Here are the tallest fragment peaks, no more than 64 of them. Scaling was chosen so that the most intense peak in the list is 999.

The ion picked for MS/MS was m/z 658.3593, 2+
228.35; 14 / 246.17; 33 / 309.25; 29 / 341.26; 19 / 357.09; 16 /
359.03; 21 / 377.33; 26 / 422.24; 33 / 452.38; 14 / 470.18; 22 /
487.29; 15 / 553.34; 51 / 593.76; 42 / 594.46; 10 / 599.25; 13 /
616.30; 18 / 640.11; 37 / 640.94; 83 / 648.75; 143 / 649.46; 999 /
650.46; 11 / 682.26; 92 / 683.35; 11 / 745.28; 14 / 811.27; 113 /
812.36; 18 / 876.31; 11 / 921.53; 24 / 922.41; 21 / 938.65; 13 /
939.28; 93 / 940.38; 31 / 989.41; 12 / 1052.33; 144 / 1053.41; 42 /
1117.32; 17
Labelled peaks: 309.25 -> y(2)+, 422.24 -> y(3)+, 553.34 -> y(4)+, 682.26 -> y(5)+, 811.27 -> y(6)+, 939.28 -> y(7)+, 470.18 -> y(7)++, 1052.33 -> y(8)+, 593.76 -> y(9)++, 377.33 -> b(3)+, 921.53 -> y(7)-H2O+, 246.17 -> b(2)-H2O+, 359.03 -> b(3)-H2O+, 649.46 -> prec-H2O++, 683.35 -> y(5)+ isotope, 812.36 -> y(6)+ isotope, 940.38 -> y(7)+ isotope, 1053.41 -> y(8)+ isotope
Match: EK[Label:13C(6)]LQEEMLQR[Label:13C(6)] (high, 99%)
Precursor mass error: +2.7 ppm
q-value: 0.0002
Species: Mus musculus

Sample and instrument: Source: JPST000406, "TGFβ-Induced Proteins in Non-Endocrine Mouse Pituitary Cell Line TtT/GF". Source organism: Mus musculus. Sample conditions: strain: TtT/GF; material: cultured cells; silac mix: vehicle (light) and SB431542 TGFβ receptor I inhibitor (heavy); fraction: fraction 4. Proteins were proteolysed with trypsin. Recorded on LTQ Orbitrap. Fragment masses are of low resolution, good to about 0.5 m/z.